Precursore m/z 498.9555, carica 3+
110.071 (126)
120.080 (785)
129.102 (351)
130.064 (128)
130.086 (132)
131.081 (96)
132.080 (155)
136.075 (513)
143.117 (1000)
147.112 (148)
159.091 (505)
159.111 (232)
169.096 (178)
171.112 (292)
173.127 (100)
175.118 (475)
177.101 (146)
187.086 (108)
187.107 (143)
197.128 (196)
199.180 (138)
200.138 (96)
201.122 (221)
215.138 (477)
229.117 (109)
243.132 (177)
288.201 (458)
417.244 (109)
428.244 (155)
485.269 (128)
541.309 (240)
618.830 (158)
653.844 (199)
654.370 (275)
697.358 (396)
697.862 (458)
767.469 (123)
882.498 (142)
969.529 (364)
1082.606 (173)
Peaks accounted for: {"imm H": 110.071, "y1-H2O": 129.102, "y1-NH3": 130.086, "a2": 143.117, "y1": 147.112, "b2": 171.112, "y8^2": 485.269, "y4": 541.309, "y6": 767.469, "y7": 882.498, "y8": 969.529, "y9": 1082.606}
Proposed peptides:
#1 AVEILSDILLH[Carbamidomethyl]SK | 70%

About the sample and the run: Species of origin: Phaeodactylum tricornutum. Experimental condition: material: cells. Digest: trypsin. Mass spectrometer: Q Exactive Plus.